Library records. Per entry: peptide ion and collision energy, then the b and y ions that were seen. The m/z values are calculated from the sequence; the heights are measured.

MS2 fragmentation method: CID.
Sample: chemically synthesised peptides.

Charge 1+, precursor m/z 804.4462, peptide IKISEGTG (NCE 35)
* 242.186|10% <b2>
* 355.270|24% <b3>
* 363.151|4% <y4>
* 442.302|16% <b4>
* 450.183|25% <y5>
* 563.267|32% <y6>
* 571.345|81% <b5>
* 628.366|37% <b6>
* 691.362|14% <y7>
* 729.414|100% <b7>

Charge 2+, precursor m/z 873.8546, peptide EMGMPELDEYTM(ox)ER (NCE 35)
* 304.162|1% <y2>
* 318.112|5% <b3>
* 449.152|6% <b4>
* 451.197|3% <y3>
* 552.245|8% <y4>
* 649.782|88% <y10^2>
* 675.248|1% <b6>
* 715.308|14% <y5>
* 743.813|10% <y12^2>
* 788.332|4% <b7>
* 809.333|4% <y13^2>
* 844.351|10% <y6>
* 903.359|2% <b8>
* 959.378|22% <y7>
* 1032.401|2% <b9>
* 1072.462|15% <y8>
* 1195.465|2% <b10>
* 1201.504|3% <y9>
* 1298.557|100% <y10>
* 1486.619|3% <y12>

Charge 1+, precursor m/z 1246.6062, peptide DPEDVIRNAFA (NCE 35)
* 790.457|8% <y7>
* 905.484|4% <y8>
* 1034.526|2% <y9>
* 1131.579|100% <y10>
* 1157.559|1% <b10>

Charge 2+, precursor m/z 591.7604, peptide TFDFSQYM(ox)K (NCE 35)
* 249.123|26% <b2>
* 294.148|3% <y2>
* 336.655|2% <y5^2>
* 364.150|24% <b3>
* 457.212|11% <y3>
* 467.702|3% <y7^2>
* 511.219|10% <b4>
* 541.237|6% <y8^2>
* 585.270|6% <y4>
* 598.251|1% <b5>
* 672.302|30% <y5>
* 726.309|3% <b6>
* 819.371|28% <y6>
* 889.373|3% <b7>
* 934.398|100% <y7>
* 1036.408|6% <b8>